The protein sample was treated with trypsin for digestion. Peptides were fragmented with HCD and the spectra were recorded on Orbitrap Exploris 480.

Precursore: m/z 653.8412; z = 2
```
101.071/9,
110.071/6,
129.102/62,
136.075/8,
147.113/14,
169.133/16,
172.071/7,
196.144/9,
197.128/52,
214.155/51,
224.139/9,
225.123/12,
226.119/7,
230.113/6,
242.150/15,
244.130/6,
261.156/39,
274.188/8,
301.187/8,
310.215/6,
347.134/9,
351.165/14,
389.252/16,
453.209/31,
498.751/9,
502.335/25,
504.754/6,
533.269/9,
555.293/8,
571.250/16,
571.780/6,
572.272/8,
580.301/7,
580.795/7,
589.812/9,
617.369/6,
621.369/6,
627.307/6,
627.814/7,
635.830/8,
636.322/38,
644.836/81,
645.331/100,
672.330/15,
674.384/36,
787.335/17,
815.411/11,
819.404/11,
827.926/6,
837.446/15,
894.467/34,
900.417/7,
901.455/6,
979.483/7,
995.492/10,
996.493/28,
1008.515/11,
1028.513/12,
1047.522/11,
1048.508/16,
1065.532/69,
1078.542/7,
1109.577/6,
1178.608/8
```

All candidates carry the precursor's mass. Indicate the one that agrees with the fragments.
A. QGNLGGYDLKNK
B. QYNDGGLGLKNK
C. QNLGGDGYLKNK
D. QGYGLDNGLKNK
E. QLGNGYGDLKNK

E
Matching b and y ions: 10 for A, 7 for B, 9 for C, 7 for D and 14 for E.

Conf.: 99%
Assigned peaks:
m/z 147.113: y1
m/z 261.156: y2
m/z 389.252: y3
m/z 502.335: y4
m/z 674.384: y6
m/z 837.446: y7
m/z 894.467: y8
m/z 1008.515: y9
m/z 504.754: y9(2+)
m/z 1065.532: y10
m/z 533.269: y10(2+)
m/z 1178.608: y11
m/z 589.812: y11(2+)
m/z 242.150: b2
m/z 129.102: y1-18
m/z 244.130: y2-17
m/z 1047.522: y10-18
m/z 1048.508: y10-17
m/z 224.139: b2-18
m/z 225.123: b2-17
m/z 453.209: b5-17
m/z 787.335: b8-18
m/z 900.417: b9-18
m/z 1028.513: b10-18
m/z 571.780: b11-18(2+)
m/z 572.272: b11-17(2+)
m/z 101.071: a1
m/z 214.155: a2
m/z 644.836: precursor-18(2+)
m/z 645.331: precursor-17(2+)
m/z 172.071: int GN
m/z 136.075: imm Y